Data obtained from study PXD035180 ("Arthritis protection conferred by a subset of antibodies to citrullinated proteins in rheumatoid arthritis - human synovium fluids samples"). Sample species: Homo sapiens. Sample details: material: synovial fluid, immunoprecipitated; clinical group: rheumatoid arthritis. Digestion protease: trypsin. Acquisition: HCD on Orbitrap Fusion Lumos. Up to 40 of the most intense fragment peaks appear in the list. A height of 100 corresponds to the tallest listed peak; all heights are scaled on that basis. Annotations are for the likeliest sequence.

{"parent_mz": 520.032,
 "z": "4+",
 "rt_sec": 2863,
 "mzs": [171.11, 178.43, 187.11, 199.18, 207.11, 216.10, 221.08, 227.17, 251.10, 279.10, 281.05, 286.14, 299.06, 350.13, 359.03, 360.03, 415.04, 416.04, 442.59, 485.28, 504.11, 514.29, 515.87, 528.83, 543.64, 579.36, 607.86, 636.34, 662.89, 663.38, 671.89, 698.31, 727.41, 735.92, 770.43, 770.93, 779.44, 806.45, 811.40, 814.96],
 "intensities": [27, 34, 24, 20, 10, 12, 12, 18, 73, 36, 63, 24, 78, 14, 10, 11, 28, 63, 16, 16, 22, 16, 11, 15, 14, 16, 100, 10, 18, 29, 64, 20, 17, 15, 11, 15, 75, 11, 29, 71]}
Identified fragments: 528.83 [y9++], 579.36 [y10++ +T], 607.86 [y11++ +G], 671.89 [y12++ +Q], 735.92 [y13++ +Q], 779.44 [y14++ +S], 814.96 [y15++ +A], 543.64 [y15+++], 636.34 [y17+++ +DY], 171.11 [b2 +GL], 286.14 [b3 +D], 662.89 [y12-H2O++], 663.38 [y12-NH3++], 727.41 [y13-NH3++], 770.43 [y14-H2O++], 770.93 [y14-NH3++], 806.45 [y15-NH3++], 216.10 [int. SQ], 251.10 [int. DY-CO], 279.10 [int. DY], 350.13 [int. DYA]
Interpretation: GLDYASQQGTAALQKELKR
Estimated confidence: 99%
PTMs: none; Theoretical neutral mass: 2076.0964 Da; Explained intensity: 57%; Bond coverage: 9 of 18; From protein: Bactericidal permeability-increasing protein (BPI, P17213); Residues: 44-62; Organism: Homo sapiens; Order taken from the database: G1-L2, A11-R19